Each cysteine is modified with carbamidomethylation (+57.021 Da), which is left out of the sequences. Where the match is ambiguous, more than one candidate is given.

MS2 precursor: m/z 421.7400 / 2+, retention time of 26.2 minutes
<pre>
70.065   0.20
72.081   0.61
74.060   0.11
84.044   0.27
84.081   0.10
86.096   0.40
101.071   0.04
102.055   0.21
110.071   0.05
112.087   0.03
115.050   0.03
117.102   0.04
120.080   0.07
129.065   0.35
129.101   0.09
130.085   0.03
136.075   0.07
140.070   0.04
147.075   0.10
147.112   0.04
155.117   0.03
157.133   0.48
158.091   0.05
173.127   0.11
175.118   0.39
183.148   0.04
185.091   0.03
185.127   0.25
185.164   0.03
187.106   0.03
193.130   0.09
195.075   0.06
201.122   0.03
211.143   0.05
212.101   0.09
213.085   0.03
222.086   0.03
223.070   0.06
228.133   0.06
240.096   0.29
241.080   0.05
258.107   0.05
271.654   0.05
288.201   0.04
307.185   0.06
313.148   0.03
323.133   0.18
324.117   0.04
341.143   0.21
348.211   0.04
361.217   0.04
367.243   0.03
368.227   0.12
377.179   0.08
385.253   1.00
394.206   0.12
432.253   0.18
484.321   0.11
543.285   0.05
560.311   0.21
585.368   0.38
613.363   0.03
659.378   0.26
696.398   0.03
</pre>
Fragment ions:
| m/z | ion |
|---|---|
| 385.25 | y3 |
| 72.08 | immonium V |
| 86.10 | immonium L/I |
| 175.12 | y1 |
| 585.37 | y5 |
| 240.10 | b2-H2O |
| 84.04 | immonium E-H2O |
| 102.06 | a1 |
| 341.14 | b3-H2O |
| 70.07 | immonium P |
| 368.23 | y3-NH3 |
| 484.32 | y4 |
| 173.13 | internal-TV-CO |
| 74.06 | immonium T |
| 258.11 | b2 |
| 241.08 | b2-NH3 |
| 211.14 | internal-PL |
| 158.09 | y1-NH3 |
| 348.21 | y6-H2O++ |
| 101.07 | immonium Q |
| 288.20 | y2 |
| 183.15 | internal-PL-CO |
| 367.24 | y3-H2O |
| 696.40 | y6-NH3 |
| 201.12 | internal-TV |
| 112.09 | immonium R-NH3 |
Hits:
#1 EQTVPLR (99%)
Error: -0.4 ppm | Bond coverage: 5 of 6 | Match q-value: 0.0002 | Protein's organism: Sparus aurata | Neutral mass: 841.465 Da | Residues whose order the peaks leave open: E1-Q2
Probable co-eluting peptide: AIVQASVR (2+, m/z 422.26): b2 185.13, y3 361.22, y4 432.25, y5 560.31, y6 659.38

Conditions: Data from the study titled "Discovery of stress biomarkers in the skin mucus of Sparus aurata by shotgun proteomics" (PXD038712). The analysed material came from Sparus aurata. The sample: material: skin mucus; treatment: repeated net-handling. Protease for the digest: trypsin. Instrument used: Q Exactive.